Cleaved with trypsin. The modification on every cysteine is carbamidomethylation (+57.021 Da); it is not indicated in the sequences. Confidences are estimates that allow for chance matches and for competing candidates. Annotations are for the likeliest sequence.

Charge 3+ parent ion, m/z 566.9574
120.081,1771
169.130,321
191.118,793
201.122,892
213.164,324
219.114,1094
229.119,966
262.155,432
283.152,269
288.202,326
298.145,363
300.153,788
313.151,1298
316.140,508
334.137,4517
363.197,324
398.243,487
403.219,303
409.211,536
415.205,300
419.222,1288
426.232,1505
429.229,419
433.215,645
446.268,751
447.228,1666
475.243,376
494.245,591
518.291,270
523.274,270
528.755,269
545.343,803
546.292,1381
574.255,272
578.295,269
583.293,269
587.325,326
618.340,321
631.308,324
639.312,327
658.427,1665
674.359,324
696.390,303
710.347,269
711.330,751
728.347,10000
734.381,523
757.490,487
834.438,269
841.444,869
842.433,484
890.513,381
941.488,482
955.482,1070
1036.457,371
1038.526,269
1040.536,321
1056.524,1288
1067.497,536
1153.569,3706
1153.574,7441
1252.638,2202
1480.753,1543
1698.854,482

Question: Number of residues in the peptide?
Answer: A total of 15 residues.

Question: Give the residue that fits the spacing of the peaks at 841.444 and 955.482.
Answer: The two peaks differ by 114.038; this matches asparagine (N), residue mass 114.043.

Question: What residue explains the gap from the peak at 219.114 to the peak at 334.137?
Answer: The step is 115.023; aspartate (D) has residue mass 115.027 and matches it.

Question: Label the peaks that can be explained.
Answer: y2 +SR (262.16); y3 +T (363.20); y4 +M (494.25); y5 +H (631.31); y6 +P (728.35); y7 +L (841.44); y8 +N (955.48); y9 +T (1056.52); y10 +P (1153.57); y11 +V (1252.64); y13 +DI (1480.75); b2 +FA (219.11); b3 +D (334.14); b4 +I (447.23); b5 +V (546.29); y6-H2O (710.35); y6-NH3 (711.33); y9-H2O (1038.53); y12-H2O++ (674.36); a2 (191.12); parent (1698.85); DI-CO internal (201.12); DI internal (229.12); ADI internal (300.15); PTN internal (313.15); PTNL internal (426.23); imm F (120.08)

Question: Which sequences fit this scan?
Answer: FADIVPTNLPHMTSR (confidence 0.99)

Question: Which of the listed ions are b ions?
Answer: b2, b3, b4 and b5.

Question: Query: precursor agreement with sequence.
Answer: Calculated m/z: 566.9593; error: -3.3 ppm.

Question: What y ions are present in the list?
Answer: y2, y3, y4, y5, y6, y7, y8, y9, y10, y11 and y13.